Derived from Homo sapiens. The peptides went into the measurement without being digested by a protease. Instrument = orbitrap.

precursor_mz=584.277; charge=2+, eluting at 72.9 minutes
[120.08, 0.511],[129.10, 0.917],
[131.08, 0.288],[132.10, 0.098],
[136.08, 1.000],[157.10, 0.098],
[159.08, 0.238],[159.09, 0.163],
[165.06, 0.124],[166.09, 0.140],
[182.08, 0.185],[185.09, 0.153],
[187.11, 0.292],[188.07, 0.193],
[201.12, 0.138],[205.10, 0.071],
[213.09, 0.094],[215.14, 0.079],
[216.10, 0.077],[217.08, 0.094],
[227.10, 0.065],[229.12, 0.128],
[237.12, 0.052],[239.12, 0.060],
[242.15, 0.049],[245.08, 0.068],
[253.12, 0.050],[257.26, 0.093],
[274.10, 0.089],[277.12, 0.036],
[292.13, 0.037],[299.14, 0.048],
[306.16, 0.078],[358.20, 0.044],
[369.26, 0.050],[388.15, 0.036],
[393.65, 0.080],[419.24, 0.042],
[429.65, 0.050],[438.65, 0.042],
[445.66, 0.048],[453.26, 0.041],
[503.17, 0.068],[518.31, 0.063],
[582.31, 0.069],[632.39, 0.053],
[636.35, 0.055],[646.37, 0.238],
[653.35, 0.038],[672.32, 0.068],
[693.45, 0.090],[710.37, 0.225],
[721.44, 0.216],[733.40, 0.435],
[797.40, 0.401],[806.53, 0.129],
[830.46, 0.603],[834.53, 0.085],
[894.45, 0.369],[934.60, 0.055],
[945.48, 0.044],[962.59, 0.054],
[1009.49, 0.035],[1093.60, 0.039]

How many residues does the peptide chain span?
Peptide length = 11 residues.

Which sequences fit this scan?
  SADPSGAFRM[Oxidation]L	high

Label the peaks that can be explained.
830.46 y8-CH4SO, 120.08 F immonium, 733.40 y7-CH4SO, 797.40 y7, 894.45 y8, 131.08 a2, 159.08 b2, 646.37 y6-CH4SO, 710.37 y6, 132.10 y1, 274.10 b3, 215.14 y2-CH4SO, 216.10 int. SGA, 582.31 y4, 518.31 y4-CH4SO, 945.48 y9-CH4SO, 653.35 y5

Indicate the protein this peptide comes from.
Laminin subunit beta-3 (LAMB3, Q13751), residues 708 to 718.

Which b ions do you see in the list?
b2 and b3.

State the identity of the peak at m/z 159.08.
That's b2 at m/z 159.08, in other words the first 2 residues (SA), charge 1+.

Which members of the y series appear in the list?
y1, y4, y5, y6, y7 and y8.